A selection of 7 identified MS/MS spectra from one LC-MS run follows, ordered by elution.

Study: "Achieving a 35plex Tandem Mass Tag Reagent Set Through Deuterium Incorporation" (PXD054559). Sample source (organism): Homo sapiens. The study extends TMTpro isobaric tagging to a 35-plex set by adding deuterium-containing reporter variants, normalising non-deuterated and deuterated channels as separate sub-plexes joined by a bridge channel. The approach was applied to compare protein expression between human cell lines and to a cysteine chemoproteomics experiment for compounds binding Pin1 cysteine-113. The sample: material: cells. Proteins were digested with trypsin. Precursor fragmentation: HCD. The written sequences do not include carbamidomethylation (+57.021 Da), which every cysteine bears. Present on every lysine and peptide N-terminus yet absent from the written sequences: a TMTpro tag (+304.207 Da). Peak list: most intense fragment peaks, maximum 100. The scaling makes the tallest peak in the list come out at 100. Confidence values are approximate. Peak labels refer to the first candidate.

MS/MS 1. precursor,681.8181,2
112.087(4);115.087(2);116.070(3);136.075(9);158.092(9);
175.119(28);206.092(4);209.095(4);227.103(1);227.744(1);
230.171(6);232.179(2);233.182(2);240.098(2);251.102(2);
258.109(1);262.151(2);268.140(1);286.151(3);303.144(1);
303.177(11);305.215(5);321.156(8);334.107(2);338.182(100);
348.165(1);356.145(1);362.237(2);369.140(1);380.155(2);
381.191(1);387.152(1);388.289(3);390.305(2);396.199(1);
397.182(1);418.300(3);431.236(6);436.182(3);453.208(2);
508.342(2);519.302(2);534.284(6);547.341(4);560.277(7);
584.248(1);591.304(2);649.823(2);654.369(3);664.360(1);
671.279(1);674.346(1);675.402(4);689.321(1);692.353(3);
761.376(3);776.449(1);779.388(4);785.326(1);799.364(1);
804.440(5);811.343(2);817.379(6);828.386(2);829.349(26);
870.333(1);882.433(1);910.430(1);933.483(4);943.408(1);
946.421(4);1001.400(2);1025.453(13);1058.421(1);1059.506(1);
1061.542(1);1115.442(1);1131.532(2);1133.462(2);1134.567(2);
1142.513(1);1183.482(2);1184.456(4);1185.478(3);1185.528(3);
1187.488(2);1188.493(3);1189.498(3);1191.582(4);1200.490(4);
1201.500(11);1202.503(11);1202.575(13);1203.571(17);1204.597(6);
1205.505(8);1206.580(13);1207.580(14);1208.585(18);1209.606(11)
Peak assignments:
- 112.087: Imm-R-NH3
- 136.075: Imm-Y
- 158.092: y1-NH3
- 175.119: y1
- 305.215: whole tag
- 321.156: y2-NH3
- 334.107: int. SMD
- 338.182: y2
- 362.237: b1
- 436.182: y3-NH3
- 453.208: y3
- 534.284: b3
- 584.248: y4
- 591.304: b4
- 664.360: a5
- 671.279: y5
- 674.346: b5-H2O
- 692.353: b5
- 761.376: b6-H2O
- 779.388: b6
- 811.343: y7-H2O
- 829.349: y7
- 882.433: a7
- 910.430: b7
- 1001.400: y9
- 1025.453: b8
Peptide call: GGDGTSMDYR - 0.99

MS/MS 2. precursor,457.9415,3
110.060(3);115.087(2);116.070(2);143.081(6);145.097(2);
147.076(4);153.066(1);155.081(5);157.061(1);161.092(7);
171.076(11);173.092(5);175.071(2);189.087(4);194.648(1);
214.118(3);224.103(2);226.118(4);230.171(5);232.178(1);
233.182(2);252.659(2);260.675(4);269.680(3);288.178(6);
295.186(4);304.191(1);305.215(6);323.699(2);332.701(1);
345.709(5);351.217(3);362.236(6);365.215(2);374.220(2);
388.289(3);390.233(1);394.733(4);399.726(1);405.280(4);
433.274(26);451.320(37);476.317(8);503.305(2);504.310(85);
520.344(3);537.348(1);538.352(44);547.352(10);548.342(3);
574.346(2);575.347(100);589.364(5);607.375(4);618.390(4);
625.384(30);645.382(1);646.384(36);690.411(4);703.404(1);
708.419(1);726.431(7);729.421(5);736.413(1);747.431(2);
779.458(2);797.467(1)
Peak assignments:
- 115.087: int. AA-CO
- 143.081: int. AA
- 145.097: int. AT-CO
- 147.076: int. SS-CO
- 155.081: int. AT-H2O
- 157.061: int. SS-H2O
- 161.092: int. TS-CO
- 171.076: int. TS-H2O
- 173.092: int. AT
- 175.071: int. SS
- 189.087: int. TS
- 214.118: int. AAA
- 260.675: y2-H2O++
- 269.680: y2++
- 304.191: y3-H2O++
- 305.215: whole tag
- 362.236: b1
- 390.233: y5-H2O++
- 405.280: a2
- 433.274: b2
- 451.320: y1
- 476.317: a3
- 504.310: b3
- 520.344: y2-H2O
- 538.352: y2
- 547.352: a4
- 575.347: b4
- 607.375: y3-H2O
- 618.390: a5
- 625.384: y3
- 646.384: b5
- 708.419: y4-H2O
- 726.431: y4
- 729.421: b6-H2O
- 747.431: b6
- 779.458: y5-H2O
- 797.467: y5
Peptide call: GAAAATSSK - 0.99

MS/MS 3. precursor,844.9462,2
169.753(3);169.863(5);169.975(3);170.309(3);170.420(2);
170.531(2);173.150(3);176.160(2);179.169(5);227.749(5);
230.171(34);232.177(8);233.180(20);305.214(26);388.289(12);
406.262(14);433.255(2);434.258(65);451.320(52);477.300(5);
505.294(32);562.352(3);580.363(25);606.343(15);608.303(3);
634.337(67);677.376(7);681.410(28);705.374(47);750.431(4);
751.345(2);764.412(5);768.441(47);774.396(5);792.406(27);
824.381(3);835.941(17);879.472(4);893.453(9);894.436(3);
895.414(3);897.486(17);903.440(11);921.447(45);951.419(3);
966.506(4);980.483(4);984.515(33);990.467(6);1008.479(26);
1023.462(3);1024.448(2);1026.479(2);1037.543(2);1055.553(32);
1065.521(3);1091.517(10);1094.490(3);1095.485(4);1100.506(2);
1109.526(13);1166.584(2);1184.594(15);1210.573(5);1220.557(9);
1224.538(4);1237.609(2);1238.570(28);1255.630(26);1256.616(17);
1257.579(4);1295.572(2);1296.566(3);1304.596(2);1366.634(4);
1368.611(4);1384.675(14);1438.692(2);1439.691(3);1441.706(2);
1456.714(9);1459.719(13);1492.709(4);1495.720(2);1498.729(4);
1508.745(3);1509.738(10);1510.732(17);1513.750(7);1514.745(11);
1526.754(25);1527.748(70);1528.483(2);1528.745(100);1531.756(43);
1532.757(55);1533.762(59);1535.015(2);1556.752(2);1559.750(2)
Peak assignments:
- 305.214: whole tag
- 406.262: a1
- 434.258: b1
- 451.320: y1
- 477.300: a2
- 505.294: b2
- 562.352: y2-H2O
- 580.363: y2
- 606.343: a3
- 634.337: b3
- 677.376: a4
- 681.410: y3
- 705.374: b4
- 750.431: y4-H2O
- 764.412: a5
- 768.441: y4
- 774.396: b5-H2O
- 792.406: b5
- 835.941: prec-H2O++
- 879.472: y5-H2O
- 893.453: a6
- 897.486: y5
- 903.440: b6-H2O
- 921.447: b6
- 966.506: y6-H2O
- 980.483: a7
- 984.515: y6
- 990.467: b7-H2O
- 1008.479: b7
- 1037.543: y7-H2O
- 1055.553: y7
- 1091.517: b8-H2O
- 1109.526: b8
- 1166.584: y8-H2O
- 1184.594: y8
- 1210.573: a9
- 1220.557: b9-H2O
- 1238.570: b9
- 1255.630: y9
Peptide call: EAEASESTEK - 0.99

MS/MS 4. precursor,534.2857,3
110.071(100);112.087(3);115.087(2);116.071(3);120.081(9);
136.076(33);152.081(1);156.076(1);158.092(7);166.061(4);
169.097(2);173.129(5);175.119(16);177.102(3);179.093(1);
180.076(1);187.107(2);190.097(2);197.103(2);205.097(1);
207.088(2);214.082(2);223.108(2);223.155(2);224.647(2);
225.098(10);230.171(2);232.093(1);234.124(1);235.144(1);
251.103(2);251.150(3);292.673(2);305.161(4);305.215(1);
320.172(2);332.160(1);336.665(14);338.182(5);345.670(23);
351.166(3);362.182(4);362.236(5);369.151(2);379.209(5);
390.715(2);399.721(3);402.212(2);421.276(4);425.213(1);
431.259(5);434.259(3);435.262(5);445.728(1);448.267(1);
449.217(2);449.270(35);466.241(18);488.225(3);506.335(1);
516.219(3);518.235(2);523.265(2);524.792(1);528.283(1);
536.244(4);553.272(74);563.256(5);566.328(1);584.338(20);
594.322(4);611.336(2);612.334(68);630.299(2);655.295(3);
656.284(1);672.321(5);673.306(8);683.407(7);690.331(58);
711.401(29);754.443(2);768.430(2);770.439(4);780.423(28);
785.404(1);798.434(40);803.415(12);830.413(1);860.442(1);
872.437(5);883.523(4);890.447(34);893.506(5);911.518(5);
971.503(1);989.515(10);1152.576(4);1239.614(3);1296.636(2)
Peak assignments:
- 110.071: Imm-H
- 112.087: Imm-R-NH3
- 120.081: Imm-F
- 136.076: Imm-Y
- 158.092: y1-NH3
- 169.097: int. VS-H2O
- 175.119: y1
- 177.102: int. GF-CO
- 187.107: int. VS
- 197.103: int. HS-CO
- 205.097: int. GF
- 207.088: int. HS-H2O
- 214.082: int. SSG-H2O
- 223.108: int. SY-CO
- 223.155: int. IH-CO
- 225.098: int. HS
- 232.093: int. SSG
- 251.103: int. SY
- 251.150: int. IH
- 305.161: y2-NH3
- 305.215: whole tag
- 320.172: int. SIH-H2O
- 336.665: y6-H2O++
- 338.182: int. SIH
- 345.670: y6++
- 362.182: y3-NH3
- 362.236: b1
- 369.151: int. HSSG
- 379.209: y3
- 402.212: y7++
- 421.276: a2
- 425.213: int. SIHS
- 431.259: b2-H2O
- 445.728: y8++
- 449.217: y4-NH3
- 449.270: b2
- 466.241: y4
- 524.792: b7++
- 528.283: prec-H2O+++
- 536.244: y5-NH3
- 553.272: y5
- 584.338: a3
- 594.322: b3-H2O
- 612.334: b3
- 672.321: y6-H2O
- 673.306: y6-NH3
- 683.407: a4
- 690.331: y6
- 711.401: b4
- 770.439: a5
- 780.423: b5-H2O
- 785.404: y7-H2O
- 798.434: b5
- 803.415: y7
- 872.437: y8-H2O
- 883.523: a6
- 890.447: y8
- 893.506: b6-H2O
- 911.518: b6
- 971.503: y9-H2O
- 989.515: y9
- 1152.576: y10
- 1239.614: y11
Peptide call: GSYVSIHSSGFR - 0.99

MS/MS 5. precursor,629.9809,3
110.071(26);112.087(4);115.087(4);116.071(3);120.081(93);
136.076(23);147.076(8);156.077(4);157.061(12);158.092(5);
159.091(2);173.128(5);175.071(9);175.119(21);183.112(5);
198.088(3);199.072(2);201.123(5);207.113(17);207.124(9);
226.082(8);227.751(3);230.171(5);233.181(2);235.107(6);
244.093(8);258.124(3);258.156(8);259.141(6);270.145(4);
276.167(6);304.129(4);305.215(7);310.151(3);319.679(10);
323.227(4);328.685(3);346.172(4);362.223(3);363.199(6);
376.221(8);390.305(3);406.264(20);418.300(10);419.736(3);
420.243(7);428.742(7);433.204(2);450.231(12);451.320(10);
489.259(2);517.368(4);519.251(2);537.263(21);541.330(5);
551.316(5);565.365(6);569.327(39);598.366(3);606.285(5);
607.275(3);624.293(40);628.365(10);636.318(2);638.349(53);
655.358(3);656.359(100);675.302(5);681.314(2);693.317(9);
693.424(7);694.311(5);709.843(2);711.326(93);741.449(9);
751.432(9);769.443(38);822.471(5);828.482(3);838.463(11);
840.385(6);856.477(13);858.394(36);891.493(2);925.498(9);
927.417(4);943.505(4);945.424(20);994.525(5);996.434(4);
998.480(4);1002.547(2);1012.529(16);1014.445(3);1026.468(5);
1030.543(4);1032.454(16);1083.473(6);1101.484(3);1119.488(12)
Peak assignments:
- 112.087: Imm-R-NH3
- 120.081: Imm-F
- 136.076: Imm-Y
- 147.076: int. SS-CO
- 157.061: int. SS-H2O
- 158.092: y1-NH3
- 173.128: int. SL-CO
- 175.071: int. SS
- 175.119: y1
- 183.112: int. SL-H2O
- 201.123: int. SL
- 207.113: int. SF-CO
- 235.107: int. SF
- 258.156: y2-H2O
- 259.141: y2-NH3
- 276.167: y2
- 305.215: whole tag
- 346.172: y3-NH3
- 363.199: y3
- 406.264: b1
- 433.204: y4-NH3
- 450.231: y4
- 519.251: y5-H2O
- 537.263: y5
- 541.330: a2
- 551.316: b2-H2O
- 569.327: b2
- 606.285: y6-H2O
- 607.275: y6-NH3
- 624.293: y6
- 628.365: a3
- 638.349: b3-H2O
- 656.359: b3
- 693.317: y7-H2O
- 711.326: y7
- 741.449: a4
- 751.432: b4-H2O
- 769.443: b4
- 828.482: a5
- 838.463: b5-H2O
- 840.385: y8-H2O
- 856.477: b5
- 858.394: y8
- 925.498: b6-H2O
- 927.417: y9-H2O
- 943.505: b6
- 945.424: y9
- 1002.547: a7
- 1012.529: b7-H2O
- 1014.445: y10-H2O
- 1030.543: b7
- 1032.454: y10
- 1101.484: y11-H2O
- 1119.488: y11
Peptide call: TYSLSSSFSSSSSTR - 0.99

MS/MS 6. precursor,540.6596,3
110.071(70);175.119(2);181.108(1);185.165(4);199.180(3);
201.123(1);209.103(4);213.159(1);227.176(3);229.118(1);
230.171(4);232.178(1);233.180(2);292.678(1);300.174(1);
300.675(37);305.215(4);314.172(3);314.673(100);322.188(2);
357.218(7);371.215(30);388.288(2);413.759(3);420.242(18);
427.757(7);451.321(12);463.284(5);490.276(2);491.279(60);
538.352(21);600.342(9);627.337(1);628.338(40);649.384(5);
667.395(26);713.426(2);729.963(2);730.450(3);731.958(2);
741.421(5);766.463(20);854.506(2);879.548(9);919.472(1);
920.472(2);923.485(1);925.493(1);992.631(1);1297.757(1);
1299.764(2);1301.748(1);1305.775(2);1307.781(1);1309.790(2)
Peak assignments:
- 110.071: Imm-H
- 181.108: int. AH-CO
- 185.165: int. LV-CO
- 199.180: int. LL-CO
- 201.123: int. VE-CO
- 209.103: int. AH
- 213.159: int. LV
- 227.176: int. LL
- 229.118: int. VE
- 305.215: whole tag
- 314.673: b3++
- 322.188: int. AHL
- 371.215: b4++
- 420.242: b1
- 427.757: b5++
- 451.321: y1
- 463.284: a2
- 491.279: b2
- 538.352: y2
- 600.342: a3
- 628.338: b3
- 649.384: y3-H2O
- 667.395: y3
- 713.426: a4
- 741.421: b4
- 766.463: y4
- 854.506: b5
- 879.548: y5
- 992.631: y6
Peptide call: DAHLLVESK - 0.99

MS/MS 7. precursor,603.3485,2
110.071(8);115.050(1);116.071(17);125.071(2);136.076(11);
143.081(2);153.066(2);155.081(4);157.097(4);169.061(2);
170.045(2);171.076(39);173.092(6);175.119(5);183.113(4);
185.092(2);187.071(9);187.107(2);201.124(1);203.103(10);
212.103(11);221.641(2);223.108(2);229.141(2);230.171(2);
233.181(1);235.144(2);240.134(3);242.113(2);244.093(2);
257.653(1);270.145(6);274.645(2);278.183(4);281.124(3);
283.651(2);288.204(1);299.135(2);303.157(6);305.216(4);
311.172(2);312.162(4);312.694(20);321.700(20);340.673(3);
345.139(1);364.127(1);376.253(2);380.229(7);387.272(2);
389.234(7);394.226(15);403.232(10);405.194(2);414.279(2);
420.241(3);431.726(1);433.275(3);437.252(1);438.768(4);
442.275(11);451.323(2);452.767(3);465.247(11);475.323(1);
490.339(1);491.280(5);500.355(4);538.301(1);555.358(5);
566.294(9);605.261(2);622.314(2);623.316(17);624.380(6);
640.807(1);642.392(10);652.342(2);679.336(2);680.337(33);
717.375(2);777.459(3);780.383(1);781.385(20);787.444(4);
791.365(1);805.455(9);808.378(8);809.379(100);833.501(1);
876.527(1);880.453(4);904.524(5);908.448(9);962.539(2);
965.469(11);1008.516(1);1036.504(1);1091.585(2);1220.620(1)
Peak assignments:
- 110.071: Imm-H
- 116.071: y1
- 136.076: Imm-Y
- 185.092: y2-H2O
- 203.103: y2
- 305.216: whole tag
- 394.226: b4-H2O++
- 403.232: b4++
- 414.279: a1
- 442.275: b1
- 452.767: b5++
- 555.358: b2
- 624.380: b3-H2O
- 642.392: b3
- 777.459: a4
- 787.444: b4-H2O
- 805.455: b4
- 876.527: a5
- 904.524: b5
Peptide call: HLSYVVSP - 0.99